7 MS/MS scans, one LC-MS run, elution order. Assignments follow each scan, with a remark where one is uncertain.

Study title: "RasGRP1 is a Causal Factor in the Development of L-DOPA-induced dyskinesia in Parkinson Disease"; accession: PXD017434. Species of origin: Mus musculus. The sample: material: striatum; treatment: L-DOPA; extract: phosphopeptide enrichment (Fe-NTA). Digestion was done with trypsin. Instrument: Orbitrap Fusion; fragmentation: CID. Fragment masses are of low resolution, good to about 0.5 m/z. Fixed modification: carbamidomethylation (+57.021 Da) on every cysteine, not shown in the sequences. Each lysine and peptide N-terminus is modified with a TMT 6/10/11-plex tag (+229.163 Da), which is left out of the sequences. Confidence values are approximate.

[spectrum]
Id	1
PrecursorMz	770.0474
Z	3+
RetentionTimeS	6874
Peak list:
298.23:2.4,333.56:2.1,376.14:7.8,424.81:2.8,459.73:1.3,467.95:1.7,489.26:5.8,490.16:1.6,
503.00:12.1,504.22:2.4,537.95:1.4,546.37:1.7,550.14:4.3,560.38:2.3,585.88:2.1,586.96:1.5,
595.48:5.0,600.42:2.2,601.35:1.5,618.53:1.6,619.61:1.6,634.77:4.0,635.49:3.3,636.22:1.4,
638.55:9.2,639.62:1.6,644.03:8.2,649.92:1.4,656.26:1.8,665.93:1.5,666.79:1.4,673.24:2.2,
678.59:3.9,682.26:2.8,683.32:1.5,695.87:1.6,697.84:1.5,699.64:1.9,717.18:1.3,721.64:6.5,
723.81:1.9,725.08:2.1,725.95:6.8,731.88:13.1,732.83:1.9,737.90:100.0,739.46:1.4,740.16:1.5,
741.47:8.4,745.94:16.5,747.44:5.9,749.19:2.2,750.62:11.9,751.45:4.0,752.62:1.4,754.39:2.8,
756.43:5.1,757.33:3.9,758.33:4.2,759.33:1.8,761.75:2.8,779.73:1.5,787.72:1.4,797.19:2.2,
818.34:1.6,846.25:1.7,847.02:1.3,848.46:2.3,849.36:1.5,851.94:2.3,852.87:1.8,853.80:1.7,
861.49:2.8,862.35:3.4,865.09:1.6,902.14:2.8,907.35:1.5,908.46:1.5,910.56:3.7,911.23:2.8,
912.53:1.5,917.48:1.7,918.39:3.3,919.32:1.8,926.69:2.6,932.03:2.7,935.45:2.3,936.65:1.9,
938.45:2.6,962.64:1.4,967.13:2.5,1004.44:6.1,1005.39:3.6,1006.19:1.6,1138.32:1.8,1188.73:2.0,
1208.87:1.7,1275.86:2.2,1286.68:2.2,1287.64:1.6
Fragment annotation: y1 at 376.14 | y2 at 489.26 | y2 isotope at 490.16 | y6²⁺ at 503.00 | b9-H3PO4²⁺ at 560.38 | y9²⁺ at 638.55 | b10-H2O²⁺ at 644.03 | y4 at 747.44 | b14-H3PO4²⁺ at 861.49 | b14²⁺ at 910.56 | b7-H3PO4 at 935.45 | y6 at 1004.44 | y6 isotope at 1005.39
Top hit: LDHALSS[+79.9663]PSSPCEEIK
Certainty: 70%
Other candidates: LDHALS[+79.9663]SPSSPCEEIK 15%; LDHALSSPS[+79.9663]SPCEEIK 5%
Too few site-determining ions to place the modification firmly.
Protein match: Phytanoyl-CoA hydroxylase-interacting protein-like (Phyhipl, Q8BGT8)
Measured neutral mass: 2307.120 Da

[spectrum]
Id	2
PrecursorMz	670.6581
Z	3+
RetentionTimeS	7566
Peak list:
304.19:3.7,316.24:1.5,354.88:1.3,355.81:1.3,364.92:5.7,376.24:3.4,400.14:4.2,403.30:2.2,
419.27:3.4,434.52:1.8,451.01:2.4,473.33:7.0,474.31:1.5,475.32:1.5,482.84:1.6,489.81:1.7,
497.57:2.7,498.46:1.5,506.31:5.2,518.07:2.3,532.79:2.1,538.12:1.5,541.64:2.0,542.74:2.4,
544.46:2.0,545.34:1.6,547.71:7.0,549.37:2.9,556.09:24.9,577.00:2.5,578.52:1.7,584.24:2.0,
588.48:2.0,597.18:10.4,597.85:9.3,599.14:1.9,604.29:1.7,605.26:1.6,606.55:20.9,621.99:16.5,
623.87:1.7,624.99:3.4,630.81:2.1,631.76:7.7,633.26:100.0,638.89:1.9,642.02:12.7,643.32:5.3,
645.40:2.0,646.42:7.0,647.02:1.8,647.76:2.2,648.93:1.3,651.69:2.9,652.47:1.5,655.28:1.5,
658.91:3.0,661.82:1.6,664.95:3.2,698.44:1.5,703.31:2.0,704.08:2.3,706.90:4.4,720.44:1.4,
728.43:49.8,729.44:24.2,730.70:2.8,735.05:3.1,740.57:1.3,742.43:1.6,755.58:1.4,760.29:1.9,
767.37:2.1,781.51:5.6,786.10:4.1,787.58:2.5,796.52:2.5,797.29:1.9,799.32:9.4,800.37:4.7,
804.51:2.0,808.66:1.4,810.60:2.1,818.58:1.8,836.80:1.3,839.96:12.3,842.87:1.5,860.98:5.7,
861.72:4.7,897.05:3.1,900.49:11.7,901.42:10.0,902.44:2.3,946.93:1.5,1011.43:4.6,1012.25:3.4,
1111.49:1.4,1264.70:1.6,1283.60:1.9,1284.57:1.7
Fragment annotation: y2 at 304.19 | y3 at 419.27 | y8²⁺ at 451.01 | b8²⁺ at 556.09 | b9-H2O²⁺ at 597.18 | b9²⁺ at 606.55 | b10-H2O²⁺ at 633.26 | b10²⁺ at 642.02 | y6 at 728.43 | y6 isotope at 729.44 | b5 at 767.37 | y7-H2O at 781.51 | b13²⁺ at 796.52 | y7 at 799.32 | y7 isotope at 800.37 | y8 at 900.49 | b7 at 1011.43 | b7 isotope at 1012.25
Top hit: ST[+79.9663]PTAEDVTAPLVDER
Certainty: 65%
Other candidates: S[+79.9663]TPTAEDVTAPLVDER 25%; STPT[+79.9663]AEDVTAPLVDER 5%
Too few site-determining ions to place the modification firmly.
Protein match: Microtubule-associated protein tau (Mapt, P10637)
Measured neutral mass: 2008.952 Da

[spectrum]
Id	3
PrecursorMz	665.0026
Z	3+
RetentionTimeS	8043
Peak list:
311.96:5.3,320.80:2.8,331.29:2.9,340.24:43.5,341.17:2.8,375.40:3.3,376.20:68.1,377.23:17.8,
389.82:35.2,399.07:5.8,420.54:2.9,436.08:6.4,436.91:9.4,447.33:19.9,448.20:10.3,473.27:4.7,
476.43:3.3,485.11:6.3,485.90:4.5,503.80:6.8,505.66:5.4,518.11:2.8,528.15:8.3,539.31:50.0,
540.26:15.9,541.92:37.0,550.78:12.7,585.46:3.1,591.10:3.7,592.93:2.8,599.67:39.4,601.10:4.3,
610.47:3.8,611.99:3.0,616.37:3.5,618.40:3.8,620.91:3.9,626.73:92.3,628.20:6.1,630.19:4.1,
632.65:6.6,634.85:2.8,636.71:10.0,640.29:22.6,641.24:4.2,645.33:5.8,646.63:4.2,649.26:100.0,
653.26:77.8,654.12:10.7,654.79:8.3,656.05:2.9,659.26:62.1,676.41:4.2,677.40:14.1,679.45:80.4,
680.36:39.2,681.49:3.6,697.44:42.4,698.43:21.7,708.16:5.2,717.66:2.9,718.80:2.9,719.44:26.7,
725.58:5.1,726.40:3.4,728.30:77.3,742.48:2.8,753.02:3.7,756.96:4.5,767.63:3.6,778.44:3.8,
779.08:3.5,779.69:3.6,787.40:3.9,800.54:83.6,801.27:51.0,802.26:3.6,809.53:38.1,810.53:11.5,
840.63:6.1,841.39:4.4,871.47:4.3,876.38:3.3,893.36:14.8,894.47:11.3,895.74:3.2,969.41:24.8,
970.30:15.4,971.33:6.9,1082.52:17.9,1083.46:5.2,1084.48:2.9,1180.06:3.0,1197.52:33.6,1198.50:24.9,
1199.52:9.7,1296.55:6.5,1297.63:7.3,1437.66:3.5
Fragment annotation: y1 at 376.20 | y1 isotope at 377.23 | y6-H2O²⁺ at 447.33 | y2 at 539.31 | y2 isotope at 540.26 | b7²⁺ at 541.92 | b8²⁺ or b9-H3PO4²⁺ at 599.67 | y9²⁺ at 634.85 | y3 at 640.29 | y3 isotope at 641.24 | b9²⁺ at 649.26 | p-H2O³⁺ at 659.26 | b10²⁺ at 677.40 | y4 at 697.44 | y4 isotope at 698.43 | b11²⁺ at 728.30 | b5-H3PO4 at 742.48 | y5-H2O at 778.44 | b12-H2O²⁺ at 800.54 | b12²⁺ at 809.53 | b6-H3PO4 at 871.47 | b6 at 969.41 | b6 isotope at 970.30 | b7 at 1082.52 | b7 isotope at 1083.46 | b8 at 1197.52 | b8 isotope at 1198.50 | b9 at 1296.55 | b11-NH3 at 1437.66
Top hit: SQS[+79.9663]IDEIDVGTYK
Certainty: 60%
Other candidates: S[+79.9663]QSIDEIDVGTYK 40%
Too few site-determining ions to place the modification firmly.
Protein match: Leucine-rich repeat-containing protein 7 (Lrrc7, Q80TE7)
Measured neutral mass: 1991.986 Da

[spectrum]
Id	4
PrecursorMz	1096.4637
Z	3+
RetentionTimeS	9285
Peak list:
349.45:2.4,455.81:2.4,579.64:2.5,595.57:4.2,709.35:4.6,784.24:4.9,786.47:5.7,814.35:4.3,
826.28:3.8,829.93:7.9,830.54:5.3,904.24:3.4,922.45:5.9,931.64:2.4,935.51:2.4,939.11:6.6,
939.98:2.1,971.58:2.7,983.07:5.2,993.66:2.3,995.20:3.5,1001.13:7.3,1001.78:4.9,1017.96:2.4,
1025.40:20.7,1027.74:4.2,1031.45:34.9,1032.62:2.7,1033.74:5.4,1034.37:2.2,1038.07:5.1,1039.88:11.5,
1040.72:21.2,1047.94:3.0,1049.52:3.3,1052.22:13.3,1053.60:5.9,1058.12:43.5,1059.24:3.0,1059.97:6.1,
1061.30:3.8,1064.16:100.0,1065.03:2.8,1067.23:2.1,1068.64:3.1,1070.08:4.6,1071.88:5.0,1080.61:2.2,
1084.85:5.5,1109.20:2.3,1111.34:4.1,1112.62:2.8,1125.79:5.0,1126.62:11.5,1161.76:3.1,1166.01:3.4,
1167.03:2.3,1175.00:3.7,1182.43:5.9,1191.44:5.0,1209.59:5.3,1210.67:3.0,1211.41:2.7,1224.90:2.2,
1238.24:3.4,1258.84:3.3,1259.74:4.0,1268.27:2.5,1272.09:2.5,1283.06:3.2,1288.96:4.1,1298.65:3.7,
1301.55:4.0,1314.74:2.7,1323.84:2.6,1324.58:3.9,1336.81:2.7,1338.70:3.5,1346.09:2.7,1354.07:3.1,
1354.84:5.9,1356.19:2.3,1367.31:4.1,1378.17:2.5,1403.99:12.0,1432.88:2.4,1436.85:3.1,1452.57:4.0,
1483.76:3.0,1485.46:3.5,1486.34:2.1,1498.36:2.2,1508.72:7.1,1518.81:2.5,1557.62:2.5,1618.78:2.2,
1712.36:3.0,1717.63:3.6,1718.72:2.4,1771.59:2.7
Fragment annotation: b14²⁺ at 829.93 | b6 at 922.45 | b18-H2O²⁺ or b18-NH3²⁺ at 1031.45 | b18²⁺ at 1039.88 | p-H3PO4³⁺ at 1064.16 | b19²⁺ at 1068.64 | y10-H3PO4 at 1111.34 | y10-H2O at 1191.44
Top hit: YSDVEVPASVTGHSFASDGDS[+79.9663]GTCS[+79.9663]PLR
Certainty: 60%
Other candidates: YSDVEVPASVTGHSFASDGDSGT[+79.9663]CS[+79.9663]PLR 20%; YSDVEVPASVTGHSFAS[+79.9663]DGDSGTCS[+79.9663]PLR 10%; YSDVEVPASVTGHSFASDGDS[+79.9663]GT[+79.9663]CSPLR 5%
Too few site-determining ions to place the modification firmly.
Protein match: Alpha-adducin (Add1, Q9QYC0)
Measured neutral mass: 3286.369 Da

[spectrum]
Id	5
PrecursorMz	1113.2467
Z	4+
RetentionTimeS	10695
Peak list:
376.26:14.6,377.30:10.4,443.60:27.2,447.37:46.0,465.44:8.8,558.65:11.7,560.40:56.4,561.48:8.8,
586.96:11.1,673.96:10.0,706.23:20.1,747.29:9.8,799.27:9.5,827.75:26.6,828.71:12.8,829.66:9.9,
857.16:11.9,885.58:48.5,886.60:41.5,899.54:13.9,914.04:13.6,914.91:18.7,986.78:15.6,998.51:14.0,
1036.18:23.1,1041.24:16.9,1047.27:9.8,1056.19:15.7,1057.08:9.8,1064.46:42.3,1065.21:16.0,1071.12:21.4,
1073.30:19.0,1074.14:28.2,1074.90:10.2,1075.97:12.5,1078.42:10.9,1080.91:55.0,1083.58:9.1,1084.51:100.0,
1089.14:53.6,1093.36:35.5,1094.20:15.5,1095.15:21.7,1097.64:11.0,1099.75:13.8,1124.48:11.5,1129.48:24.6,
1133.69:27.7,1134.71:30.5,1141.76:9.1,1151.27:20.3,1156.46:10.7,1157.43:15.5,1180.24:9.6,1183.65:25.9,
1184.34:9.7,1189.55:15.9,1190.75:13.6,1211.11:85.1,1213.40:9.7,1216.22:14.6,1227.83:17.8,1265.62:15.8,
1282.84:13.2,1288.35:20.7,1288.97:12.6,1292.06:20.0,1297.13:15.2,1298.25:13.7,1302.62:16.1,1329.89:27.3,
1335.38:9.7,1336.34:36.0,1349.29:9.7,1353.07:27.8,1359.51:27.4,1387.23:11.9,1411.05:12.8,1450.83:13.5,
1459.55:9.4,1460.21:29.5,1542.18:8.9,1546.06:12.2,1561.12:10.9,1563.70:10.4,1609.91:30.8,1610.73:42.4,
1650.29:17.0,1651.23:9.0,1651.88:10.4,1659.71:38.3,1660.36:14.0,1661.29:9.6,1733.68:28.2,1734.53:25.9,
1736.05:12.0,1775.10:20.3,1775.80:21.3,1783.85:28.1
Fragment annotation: y1 at 376.26 | y2 at 447.37 | y3 at 560.40 | y3 isotope at 561.48 | y6 at 885.58 | b6 at 899.54 | b14²⁺ at 914.04 | y7 at 986.78 | b16²⁺ at 1036.18 | b17-H2O²⁺ or y18-H3PO4²⁺ at 1084.51 | p-H3PO4⁴⁺ at 1089.14 | b17²⁺ at 1093.36 | y17²⁺ at 1097.64 | y8 at 1133.69 | y19-H3PO4²⁺ or b8-H2O at 1141.76 | b21-H3PO4²⁺ at 1302.62 | b23²⁺ at 1459.55 | b26²⁺ at 1609.91
Top hit: IDEPNTPYHNMIGDDEDAYS[+79.9663]DSEGNEVM[+15.9949]TPDILAK
Certainty: 40%
Other candidates: IDEPNTPYHNMIGDDEDAYSDS[+79.9663]EGNEVM[+15.9949]TPDILAK 35%; IDEPNTPYHNMIGDDEDAY[+79.9663]SDSEGNEVM[+15.9949]TPDILAK 20%
Too few site-determining ions to place the modification firmly.
Measured neutral mass: 4448.958 Da

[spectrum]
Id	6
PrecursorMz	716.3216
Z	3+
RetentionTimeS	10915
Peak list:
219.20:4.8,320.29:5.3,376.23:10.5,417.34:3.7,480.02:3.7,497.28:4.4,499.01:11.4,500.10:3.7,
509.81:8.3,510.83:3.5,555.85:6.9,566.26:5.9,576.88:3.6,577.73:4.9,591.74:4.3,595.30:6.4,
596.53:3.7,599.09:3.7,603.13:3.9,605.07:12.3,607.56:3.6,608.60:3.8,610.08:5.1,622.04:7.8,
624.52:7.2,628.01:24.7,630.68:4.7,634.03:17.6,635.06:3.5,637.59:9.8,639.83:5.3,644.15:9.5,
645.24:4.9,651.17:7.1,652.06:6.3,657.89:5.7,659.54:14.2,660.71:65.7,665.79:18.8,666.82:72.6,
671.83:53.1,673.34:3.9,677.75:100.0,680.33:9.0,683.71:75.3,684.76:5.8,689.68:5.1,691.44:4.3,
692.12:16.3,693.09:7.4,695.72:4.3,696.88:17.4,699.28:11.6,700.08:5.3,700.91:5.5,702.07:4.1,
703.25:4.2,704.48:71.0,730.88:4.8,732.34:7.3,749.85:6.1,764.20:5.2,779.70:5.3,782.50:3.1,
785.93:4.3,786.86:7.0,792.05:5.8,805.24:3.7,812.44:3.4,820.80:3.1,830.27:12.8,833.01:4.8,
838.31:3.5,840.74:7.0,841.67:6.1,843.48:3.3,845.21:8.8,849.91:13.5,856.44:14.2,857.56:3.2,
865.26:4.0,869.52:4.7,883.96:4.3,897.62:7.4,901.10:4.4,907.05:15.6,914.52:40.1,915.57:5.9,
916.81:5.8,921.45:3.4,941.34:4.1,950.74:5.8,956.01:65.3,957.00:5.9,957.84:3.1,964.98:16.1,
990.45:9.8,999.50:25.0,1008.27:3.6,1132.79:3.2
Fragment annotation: y2 at 219.20 | y3 at 320.29 | y9²⁺ at 499.01 | y12²⁺ at 659.54 | p-H3PO4³⁺ at 683.71 | b12-H3PO4²⁺ at 700.91 | b6-H3PO4 at 732.34 | b6 at 830.27 | b14²⁺ at 849.91 | y17-H2O²⁺ at 907.05 | b15²⁺ at 914.52 | b16-H2O²⁺ at 956.01 | b16²⁺ at 964.98 | b17-H2O²⁺ at 999.50
Top hit: SATS[+79.9663]SSPGS[+79.9663]PIHSLETSL
Certainty: 30%
Other candidates: SAT[+79.9663]SSSPGS[+79.9663]PIHSLETSL 20%; SATSSS[+79.9663]PGS[+79.9663]PIHSLETSL 20%; S[+79.9663]ATSSSPGS[+79.9663]PIHSLETSL 20%
Too few site-determining ions to place the modification firmly.
Measured neutral mass: 2145.943 Da

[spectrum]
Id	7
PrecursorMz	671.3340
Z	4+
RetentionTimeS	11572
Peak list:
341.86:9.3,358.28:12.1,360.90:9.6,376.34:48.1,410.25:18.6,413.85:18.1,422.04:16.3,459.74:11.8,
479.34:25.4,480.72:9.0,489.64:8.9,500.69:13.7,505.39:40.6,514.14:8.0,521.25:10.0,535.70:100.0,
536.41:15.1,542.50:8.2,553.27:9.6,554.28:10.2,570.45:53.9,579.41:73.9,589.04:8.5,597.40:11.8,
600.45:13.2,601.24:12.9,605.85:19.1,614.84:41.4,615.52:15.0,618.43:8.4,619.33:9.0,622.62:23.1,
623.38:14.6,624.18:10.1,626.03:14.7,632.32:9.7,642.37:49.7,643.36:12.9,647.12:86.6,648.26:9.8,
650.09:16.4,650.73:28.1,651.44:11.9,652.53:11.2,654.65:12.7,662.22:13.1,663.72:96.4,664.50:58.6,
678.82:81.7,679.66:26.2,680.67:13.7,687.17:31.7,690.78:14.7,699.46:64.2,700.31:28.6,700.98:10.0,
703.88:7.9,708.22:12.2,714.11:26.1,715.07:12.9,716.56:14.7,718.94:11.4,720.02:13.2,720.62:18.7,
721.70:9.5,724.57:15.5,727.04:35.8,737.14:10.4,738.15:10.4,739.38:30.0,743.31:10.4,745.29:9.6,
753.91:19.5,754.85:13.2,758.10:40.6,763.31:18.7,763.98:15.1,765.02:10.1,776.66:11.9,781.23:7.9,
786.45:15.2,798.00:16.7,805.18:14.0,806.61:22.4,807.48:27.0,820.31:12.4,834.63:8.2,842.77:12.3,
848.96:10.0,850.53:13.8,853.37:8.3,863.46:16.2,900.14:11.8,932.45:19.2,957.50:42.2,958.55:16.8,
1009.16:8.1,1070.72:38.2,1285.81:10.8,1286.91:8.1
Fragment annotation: y1-H2O or y4²⁺ at 358.28 | y1 at 376.34 | y2 at 505.39 | y3-H2O at 600.45 | y9-H3PO4²⁺ at 614.84 | y3 at 618.43 | p-H3PO4⁴⁺ at 647.12 | y9²⁺ at 663.72 | b10²⁺ at 678.82 | y10²⁺ at 699.46 | y12-H3PO4²⁺ at 758.10 | y13²⁺ at 863.46 | b6 at 957.50 | b6 isotope at 958.55 | b7 at 1070.72 | b9 at 1285.81 | b9 isotope at 1286.91
Top hit: LSPWEDLSQAPTMDS[+79.9663]PLEK
Certainty: 90%
Other candidates: LSPWEDLSQAPT[+79.9663]MDSPLEK 10%
Too few site-determining ions to place the modification firmly.
Intensity explained: 31%
Cleavages seen: 7 of 18
Protein match: Phospholipid phosphatase-related protein type 2 (Plppr2, Q8VCY8)
Measured neutral mass: 2681.307 Da